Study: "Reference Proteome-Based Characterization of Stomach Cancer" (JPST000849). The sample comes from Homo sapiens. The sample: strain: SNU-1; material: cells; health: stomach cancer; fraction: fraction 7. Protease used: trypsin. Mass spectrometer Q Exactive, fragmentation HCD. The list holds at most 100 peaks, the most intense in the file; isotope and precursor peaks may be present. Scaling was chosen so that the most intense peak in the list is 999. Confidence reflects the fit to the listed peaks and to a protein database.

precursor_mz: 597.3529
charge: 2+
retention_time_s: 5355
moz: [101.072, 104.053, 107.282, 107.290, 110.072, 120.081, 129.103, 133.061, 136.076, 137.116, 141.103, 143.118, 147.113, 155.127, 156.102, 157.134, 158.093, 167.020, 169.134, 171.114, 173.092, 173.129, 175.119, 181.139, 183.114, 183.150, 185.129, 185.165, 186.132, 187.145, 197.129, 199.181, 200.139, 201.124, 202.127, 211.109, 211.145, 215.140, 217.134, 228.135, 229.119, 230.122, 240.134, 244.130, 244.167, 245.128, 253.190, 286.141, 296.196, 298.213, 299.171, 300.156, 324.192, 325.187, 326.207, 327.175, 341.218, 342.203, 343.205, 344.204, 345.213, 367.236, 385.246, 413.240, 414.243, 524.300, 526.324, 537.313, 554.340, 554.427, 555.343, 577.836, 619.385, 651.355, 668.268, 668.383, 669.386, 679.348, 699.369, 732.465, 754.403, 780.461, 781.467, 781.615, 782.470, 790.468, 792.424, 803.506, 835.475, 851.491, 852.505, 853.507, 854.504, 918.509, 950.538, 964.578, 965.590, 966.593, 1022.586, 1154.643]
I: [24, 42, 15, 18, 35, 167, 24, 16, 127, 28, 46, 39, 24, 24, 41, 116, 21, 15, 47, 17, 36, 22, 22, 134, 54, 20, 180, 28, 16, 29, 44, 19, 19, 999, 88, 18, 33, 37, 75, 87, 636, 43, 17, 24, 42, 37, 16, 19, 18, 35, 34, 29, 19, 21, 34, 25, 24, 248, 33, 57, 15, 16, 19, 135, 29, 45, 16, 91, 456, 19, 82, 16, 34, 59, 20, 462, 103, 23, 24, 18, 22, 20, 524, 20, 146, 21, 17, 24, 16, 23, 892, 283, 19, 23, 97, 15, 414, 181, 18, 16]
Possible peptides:
  DIIALNPLYR[+6.0201] (0.99)
Calculated mass: 1192.6911 Da
Share of listed intensity explained: 79%
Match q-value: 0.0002
Protein match: Lon protease homolog, mitochondrial (LONP1, P36776)
Species: Homo sapiens
Neutral mass: 1192.691 Da
Explained peaks: imm(Y) at 136.076 | internal-IA-CO at 157.134 | y1 at 181.139 | internal-PL-CO at 183.150 | internal-IA at 185.129 | internal-IA isotope at 186.132 | internal-LN-CO at 200.139 | a2 at 201.124 | a2 isotope at 202.127 | b2-H2O at 211.109 | internal-PL at 211.145 | internal-LN at 228.135 | b2 at 229.119 | b2 isotope at 230.122 | internal-IIA at 298.213 | internal-ALN at 299.171 | b3-H2O at 324.192 | internal-LNP at 325.187 | y2-NH3 at 327.175 | b3 at 342.203 | b3 isotope at 343.205 | y2 at 344.204 | a4 at 385.246 | b4 at 413.240 | b4 isotope at 414.243 | b5 at 526.324 | y4-NH3 at 537.313 | y4 at 554.340 | y4 isotope at 555.343 | y5-NH3 at 651.355 | y5 at 668.383 | y5 isotope at 669.386 | y6 at 781.467 | y6 isotope at 782.470 | y7-NH3 at 835.475 | y7 at 852.505 | y7 isotope at 853.507 | y7 2nd isotope at 854.504 | y8 at 965.590 | y8 isotope at 966.593